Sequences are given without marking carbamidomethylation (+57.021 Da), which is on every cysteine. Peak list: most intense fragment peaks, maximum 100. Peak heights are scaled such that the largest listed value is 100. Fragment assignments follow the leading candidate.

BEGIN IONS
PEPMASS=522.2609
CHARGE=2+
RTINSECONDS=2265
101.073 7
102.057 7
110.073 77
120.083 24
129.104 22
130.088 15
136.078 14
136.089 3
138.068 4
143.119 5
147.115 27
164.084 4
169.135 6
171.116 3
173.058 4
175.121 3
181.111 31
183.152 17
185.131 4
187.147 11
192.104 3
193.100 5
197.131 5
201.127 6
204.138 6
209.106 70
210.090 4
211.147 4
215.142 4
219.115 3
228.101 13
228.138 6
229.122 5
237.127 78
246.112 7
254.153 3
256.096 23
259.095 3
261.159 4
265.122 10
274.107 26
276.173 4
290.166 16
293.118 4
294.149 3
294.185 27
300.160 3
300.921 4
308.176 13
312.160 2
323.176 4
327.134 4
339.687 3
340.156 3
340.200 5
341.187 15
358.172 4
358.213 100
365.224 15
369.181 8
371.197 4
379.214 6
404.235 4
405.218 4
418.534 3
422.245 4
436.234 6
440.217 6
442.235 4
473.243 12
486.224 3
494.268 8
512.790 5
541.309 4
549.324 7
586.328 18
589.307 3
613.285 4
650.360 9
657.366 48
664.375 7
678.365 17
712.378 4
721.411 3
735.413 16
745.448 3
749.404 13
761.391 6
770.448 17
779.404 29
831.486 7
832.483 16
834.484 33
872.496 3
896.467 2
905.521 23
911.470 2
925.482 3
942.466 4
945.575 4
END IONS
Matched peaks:
* 147.12 = y1
* 294.19 = y2
* 422.25 = y3
* 261.16 = y4²⁺
* 650.36 = y5
* 779.40 = y6
* 942.47 = y7
* 265.12 = b2
* 129.10 = y1-H2O
* 130.09 = y1-NH3
* 276.17 = y2-H2O
* 404.24 = y3-H2O
* 405.22 = y3-NH3
* 761.39 = y6-H2O
* 237.13 = a2
* 486.22 = int(EEVQ)
* 101.07 = immonium Q
* 102.06 = immonium E
* 120.08 = immonium F
* 136.08 = immonium Y
Shortlist:
1) TYEEVQFK - fairly high, 90%
PTMs: none; Precursor mass error: +9.7 ppm; Share of listed intensity explained: 26%; Bond coverage: 7 of 7; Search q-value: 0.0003; Taxon: Brochothrix thermosphacta; Precursor neutral mass: 1042.507 Da
Apparently also in the isolation window: HAVAGIEAFK (2+, m/z 521.80): b2 209.11, b3 308.18, y3 365.22, b4 379.21, b5 436.23, y4 494.27, b6 549.32, y6 664.38, b7 678.37, y7 735.41, b8 749.40, y8 834.48, y9 905.52

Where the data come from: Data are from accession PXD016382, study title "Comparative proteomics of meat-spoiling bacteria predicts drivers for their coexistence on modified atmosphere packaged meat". The sample: material: bacterial cells; medium: meat simulation medium; time: exponential growth phase. Protease used: trypsin. Mass spectrometer: Q Exactive HF-X. Fragmentation method: HCD.